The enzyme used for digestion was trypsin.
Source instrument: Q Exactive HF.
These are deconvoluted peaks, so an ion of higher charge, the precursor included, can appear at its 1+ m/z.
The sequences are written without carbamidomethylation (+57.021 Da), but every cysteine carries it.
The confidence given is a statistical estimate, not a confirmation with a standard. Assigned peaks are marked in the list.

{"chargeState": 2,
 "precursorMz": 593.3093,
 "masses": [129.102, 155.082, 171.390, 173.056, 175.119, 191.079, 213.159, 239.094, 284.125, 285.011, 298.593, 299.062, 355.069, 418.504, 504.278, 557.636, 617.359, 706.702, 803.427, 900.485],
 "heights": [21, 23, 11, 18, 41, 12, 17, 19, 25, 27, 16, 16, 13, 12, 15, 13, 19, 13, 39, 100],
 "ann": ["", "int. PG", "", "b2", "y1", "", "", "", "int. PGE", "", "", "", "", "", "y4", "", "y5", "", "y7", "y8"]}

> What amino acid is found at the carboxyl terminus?
It is arginine (R).

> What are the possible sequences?
DGLPGELESIR
Chance of being right: 0.99

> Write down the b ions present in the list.
b2.

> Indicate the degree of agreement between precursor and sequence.
+0.3 ppm, based on a calculated m/z of 593.3091.